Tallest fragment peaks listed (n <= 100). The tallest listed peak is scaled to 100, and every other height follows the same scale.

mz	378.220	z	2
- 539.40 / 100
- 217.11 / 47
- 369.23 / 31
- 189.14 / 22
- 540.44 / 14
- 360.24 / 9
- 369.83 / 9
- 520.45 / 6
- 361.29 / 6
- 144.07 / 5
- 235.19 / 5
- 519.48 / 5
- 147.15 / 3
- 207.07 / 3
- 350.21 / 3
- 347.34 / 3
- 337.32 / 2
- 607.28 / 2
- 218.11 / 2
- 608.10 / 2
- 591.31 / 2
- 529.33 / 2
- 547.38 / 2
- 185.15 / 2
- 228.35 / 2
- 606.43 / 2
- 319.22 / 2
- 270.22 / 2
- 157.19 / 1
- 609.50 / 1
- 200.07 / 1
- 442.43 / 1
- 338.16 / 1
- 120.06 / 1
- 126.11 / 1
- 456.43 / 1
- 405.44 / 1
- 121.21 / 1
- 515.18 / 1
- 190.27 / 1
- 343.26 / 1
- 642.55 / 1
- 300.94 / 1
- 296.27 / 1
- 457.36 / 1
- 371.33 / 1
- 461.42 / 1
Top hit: DTPPVVK
Confidence: 75%
Alternative assignments: nothing close
Measured neutral mass: 754.425 Da
Interpreted peaks: 147.15: y(1); 189.14: a(2); 217.11: b(2); 369.23: p-H2O(2+); 539.40: y(5); 540.44: y(5) M+1; 591.31: b(6)-H2O

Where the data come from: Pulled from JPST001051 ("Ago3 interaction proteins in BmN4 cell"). The sample was obtained from Bombyx mori. Conditions of this sample: strain: BmN4; material: cell lysate; extract: anti-Ago3 immunoprecipitate. Protease: trypsin. The spectra come from LTQ Orbitrap Velos, and fragmentation was by CID. MS2 resolution: low (0.5 m/z tolerance).